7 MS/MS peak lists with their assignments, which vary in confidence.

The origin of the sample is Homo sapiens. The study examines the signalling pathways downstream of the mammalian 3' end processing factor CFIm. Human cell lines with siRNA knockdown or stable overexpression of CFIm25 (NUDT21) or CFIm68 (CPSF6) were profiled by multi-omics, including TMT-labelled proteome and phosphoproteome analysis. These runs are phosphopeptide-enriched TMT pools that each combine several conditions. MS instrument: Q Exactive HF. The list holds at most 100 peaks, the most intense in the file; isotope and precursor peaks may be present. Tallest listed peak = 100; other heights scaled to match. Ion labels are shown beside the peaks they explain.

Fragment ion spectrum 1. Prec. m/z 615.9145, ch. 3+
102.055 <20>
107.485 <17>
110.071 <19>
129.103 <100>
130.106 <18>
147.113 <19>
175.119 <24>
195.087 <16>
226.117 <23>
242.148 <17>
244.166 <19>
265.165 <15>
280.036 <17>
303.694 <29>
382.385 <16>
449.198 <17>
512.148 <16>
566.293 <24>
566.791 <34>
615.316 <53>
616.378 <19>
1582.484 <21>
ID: no confident match

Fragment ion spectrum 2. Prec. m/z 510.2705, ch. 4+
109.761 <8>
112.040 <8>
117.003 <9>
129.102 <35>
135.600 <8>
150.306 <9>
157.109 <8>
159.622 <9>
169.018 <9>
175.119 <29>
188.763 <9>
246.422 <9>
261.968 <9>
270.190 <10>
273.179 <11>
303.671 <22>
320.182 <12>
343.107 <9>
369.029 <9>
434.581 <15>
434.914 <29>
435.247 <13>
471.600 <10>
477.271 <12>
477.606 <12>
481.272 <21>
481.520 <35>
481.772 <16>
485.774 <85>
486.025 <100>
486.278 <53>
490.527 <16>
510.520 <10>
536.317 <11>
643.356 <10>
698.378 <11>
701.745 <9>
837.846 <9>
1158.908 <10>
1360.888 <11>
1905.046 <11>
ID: no peptide assigned

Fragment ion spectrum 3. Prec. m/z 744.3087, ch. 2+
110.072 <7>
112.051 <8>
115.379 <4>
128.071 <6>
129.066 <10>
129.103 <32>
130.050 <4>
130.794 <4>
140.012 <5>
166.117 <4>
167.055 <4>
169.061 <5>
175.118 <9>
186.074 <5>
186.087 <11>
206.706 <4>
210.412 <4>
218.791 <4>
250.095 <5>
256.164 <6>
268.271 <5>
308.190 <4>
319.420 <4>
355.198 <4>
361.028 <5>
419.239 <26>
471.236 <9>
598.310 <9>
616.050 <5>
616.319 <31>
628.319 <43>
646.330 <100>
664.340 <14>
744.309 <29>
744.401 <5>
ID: no reliable match

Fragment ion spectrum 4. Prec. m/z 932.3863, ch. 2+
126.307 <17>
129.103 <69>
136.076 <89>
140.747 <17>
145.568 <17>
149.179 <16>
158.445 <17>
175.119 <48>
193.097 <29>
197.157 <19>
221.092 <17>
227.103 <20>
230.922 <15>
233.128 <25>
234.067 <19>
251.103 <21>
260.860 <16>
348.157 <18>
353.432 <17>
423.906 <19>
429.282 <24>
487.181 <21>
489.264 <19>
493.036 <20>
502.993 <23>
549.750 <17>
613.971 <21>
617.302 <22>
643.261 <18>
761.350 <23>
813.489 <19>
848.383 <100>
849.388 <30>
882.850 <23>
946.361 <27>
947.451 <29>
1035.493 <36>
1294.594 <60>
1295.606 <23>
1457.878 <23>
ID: unidentified

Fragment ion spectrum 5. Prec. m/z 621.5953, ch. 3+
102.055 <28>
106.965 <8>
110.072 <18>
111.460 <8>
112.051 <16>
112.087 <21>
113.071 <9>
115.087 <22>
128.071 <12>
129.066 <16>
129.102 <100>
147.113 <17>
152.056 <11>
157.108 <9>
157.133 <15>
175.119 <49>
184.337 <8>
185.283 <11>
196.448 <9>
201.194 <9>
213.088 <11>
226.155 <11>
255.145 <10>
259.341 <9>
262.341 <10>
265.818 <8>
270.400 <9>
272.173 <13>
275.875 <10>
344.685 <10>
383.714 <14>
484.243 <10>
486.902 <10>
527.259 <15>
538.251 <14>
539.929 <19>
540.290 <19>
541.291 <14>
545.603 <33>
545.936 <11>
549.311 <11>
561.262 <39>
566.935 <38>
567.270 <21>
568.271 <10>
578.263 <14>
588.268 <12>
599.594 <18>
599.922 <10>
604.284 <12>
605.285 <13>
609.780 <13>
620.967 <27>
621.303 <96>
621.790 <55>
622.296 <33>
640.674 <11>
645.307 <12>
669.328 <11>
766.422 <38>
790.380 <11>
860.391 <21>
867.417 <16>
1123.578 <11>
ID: unidentified

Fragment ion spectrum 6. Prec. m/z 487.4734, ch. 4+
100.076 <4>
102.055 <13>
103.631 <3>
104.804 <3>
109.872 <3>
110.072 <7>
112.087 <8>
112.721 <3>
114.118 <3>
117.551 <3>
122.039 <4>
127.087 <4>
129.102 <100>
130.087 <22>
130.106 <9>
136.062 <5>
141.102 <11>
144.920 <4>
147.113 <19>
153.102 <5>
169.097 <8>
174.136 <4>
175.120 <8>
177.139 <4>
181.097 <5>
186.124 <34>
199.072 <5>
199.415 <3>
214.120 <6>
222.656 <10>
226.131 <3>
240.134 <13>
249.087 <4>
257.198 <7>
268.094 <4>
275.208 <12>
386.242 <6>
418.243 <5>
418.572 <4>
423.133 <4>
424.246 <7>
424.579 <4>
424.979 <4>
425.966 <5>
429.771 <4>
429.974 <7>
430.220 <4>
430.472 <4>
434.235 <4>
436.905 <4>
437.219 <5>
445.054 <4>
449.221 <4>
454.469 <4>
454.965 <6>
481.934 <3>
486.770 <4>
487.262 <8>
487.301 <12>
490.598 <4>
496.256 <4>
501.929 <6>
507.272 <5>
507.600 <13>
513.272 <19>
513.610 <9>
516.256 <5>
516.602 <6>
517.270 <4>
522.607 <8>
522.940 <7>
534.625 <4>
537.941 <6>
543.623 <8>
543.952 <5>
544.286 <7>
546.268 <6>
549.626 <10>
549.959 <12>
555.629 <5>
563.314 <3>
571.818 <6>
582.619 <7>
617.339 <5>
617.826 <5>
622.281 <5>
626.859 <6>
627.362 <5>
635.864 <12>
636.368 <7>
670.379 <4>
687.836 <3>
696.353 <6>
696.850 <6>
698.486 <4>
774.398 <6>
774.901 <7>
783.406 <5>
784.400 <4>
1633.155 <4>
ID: unknown

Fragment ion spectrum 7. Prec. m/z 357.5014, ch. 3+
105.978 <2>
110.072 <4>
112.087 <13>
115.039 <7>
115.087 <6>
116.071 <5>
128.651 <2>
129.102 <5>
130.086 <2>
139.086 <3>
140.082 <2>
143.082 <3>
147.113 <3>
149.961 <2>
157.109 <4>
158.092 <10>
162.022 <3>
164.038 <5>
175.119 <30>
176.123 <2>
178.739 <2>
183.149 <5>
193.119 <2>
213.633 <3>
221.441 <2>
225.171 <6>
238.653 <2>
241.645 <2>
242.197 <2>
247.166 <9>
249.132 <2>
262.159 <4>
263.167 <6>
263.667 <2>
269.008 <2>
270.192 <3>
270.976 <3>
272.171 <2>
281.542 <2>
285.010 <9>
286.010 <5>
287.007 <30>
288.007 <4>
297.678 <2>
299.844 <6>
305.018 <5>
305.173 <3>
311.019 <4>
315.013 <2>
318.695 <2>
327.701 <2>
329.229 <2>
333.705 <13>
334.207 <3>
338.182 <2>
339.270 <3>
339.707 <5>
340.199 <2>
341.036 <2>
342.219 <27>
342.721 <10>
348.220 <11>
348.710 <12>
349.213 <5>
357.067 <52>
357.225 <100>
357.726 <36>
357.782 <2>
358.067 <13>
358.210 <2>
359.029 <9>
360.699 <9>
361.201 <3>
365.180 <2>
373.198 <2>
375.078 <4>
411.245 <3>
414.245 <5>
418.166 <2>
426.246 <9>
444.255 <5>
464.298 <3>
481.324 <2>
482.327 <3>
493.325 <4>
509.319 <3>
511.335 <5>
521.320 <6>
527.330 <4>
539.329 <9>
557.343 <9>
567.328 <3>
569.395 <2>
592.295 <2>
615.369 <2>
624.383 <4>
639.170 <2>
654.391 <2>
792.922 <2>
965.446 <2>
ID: no reliable match